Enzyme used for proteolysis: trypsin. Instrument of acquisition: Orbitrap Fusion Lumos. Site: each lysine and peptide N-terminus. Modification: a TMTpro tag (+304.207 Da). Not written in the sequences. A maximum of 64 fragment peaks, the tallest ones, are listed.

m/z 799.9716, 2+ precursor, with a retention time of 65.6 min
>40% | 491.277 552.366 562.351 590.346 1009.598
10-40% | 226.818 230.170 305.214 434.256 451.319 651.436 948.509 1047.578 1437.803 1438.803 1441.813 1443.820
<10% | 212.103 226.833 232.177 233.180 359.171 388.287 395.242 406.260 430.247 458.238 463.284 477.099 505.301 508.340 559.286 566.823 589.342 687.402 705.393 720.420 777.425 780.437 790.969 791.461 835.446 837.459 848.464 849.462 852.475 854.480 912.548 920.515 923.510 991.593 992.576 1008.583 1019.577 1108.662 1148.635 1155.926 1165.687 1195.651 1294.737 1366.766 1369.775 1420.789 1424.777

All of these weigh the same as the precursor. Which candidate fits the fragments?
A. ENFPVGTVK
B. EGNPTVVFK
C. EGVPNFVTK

Answer: C, EGVPNFVTK. The number of matched b and y ions is 6 for A, 6 for B and 15 for C.

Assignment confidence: firm, 99%
Annotated peaks:
212.103 → internal PN
305.214 → tag ion
359.171 → internal PNF
406.260 → a1
434.256 → b1
451.319 → y1
458.238 → internal VPNF
463.284 → a2
491.277 → b2
505.301 → y6²⁺
552.366 → y2
559.286 → internal PNFVT
562.351 → a3
590.346 → b3
651.436 → y3
687.402 → b4
790.969 → prec-H2O²⁺
791.461 → prec-NH3²⁺
912.548 → y5
920.515 → a6
948.509 → b6
991.593 → y6-H2O
992.576 → y6-NH3
1009.598 → y6
1019.577 → a7
1047.578 → b7
1108.662 → y7
1148.635 → b8
1165.687 → y8